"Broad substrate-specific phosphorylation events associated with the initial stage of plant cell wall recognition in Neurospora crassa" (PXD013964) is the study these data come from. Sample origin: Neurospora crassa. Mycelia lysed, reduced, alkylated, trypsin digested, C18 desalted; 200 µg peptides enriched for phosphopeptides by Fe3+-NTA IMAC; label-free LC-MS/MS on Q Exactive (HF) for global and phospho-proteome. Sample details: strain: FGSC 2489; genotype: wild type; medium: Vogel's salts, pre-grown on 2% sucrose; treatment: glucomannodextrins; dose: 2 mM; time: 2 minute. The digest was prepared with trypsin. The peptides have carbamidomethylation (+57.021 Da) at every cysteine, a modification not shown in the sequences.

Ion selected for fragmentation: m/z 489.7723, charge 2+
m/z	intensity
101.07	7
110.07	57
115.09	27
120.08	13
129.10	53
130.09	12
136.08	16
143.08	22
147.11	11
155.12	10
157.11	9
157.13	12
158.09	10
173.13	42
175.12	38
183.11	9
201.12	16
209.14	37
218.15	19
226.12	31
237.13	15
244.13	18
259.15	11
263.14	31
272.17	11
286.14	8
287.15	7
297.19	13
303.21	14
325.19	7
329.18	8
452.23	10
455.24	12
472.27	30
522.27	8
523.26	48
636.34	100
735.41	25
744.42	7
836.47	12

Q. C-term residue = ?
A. R (arginine).

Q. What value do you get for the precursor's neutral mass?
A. Applying (m/z − 1.00728) × 2 yields 977.530 Da.

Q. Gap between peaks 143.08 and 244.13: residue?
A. The distance between the peaks is 101.05, which fits the residue mass of threonine (T), 101.05.

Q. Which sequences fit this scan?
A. {"AATVLANYR": "99%"}

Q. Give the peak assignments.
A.
115.09  a2
136.08  immonium Y
143.08  b2
157.11  y1-H2O
158.09  y1-NH3
173.13  int(TV-CO)
175.12  y1
183.11  int(TV-H2O)
201.12  int(TV)
226.12  b3-H2O
244.13  b3
325.19  b4-H2O
452.23  y3
523.26  y4
636.34  y5
735.41  y6
836.47  y7

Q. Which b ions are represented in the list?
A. b2 and b3.

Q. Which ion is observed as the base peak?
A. Ion y5 is the peak at m/z 636.34: the last 5 residues (LANYR), charge 1+.

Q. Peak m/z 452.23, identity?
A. m/z 452.23 is identified as y3, representing the last 3 residues (NYR), charge 1+.

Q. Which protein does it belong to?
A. ATP-dependent bile acid permease (NCU03591, Q7S770), residues 292 to 300.